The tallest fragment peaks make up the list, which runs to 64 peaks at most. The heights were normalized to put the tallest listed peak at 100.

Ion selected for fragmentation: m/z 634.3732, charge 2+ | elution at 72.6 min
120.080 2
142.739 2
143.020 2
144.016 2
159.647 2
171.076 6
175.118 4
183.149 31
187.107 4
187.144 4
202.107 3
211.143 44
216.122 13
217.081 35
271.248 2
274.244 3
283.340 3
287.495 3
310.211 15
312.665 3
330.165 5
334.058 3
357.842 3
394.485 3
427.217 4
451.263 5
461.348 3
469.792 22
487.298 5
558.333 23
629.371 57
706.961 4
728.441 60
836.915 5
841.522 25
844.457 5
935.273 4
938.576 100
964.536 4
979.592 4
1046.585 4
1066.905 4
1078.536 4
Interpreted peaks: 938.576 [y9], 728.441 [y7], 629.371 [y6], 211.143 [internal-LP], 217.081 [b2], 183.149 [internal-LP-CO], 841.522 [y8], 558.333 [y5], 469.792 [y9++], 310.211 [internal-PLV], 330.165 [b3], 487.298 [y4], 175.118 [y1], 427.217 [b4]
Peptide call: TDLPLVAAQLAR
Probability correct: 99%
Mods: none
Calculated monoisotopic mass: 1266.7296 Da
Precursor mass error: +1.8 ppm
Intensity explained: 80%
Cleavages seen: 8 of 11
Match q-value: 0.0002
Species: Candidatus Thiodictyon

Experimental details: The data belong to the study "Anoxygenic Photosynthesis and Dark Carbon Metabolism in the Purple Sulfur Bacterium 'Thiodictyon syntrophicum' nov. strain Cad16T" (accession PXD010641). Sample organism: Candidatus Thiodictyon syntrophicum str. Cad16. Purple sulfur bacterium str. Cad16T cultures were incubated in dialysis bags in the Lake Cadagno chemocline for three months. Samples were taken during day (light) and night (dark) to compare the proteome by label-free quantitative proteomics. The sample: strain: Cad16T; genome: GCA_002813775.1; material: cells from in situ dialysis bag culture; medium: autotrophic Pfennig's medium II; setting: Lake Cadagno chemocline, in situ. Proteins were digested with trypsin. Fragmentation: HCD; instrument: Q Exactive.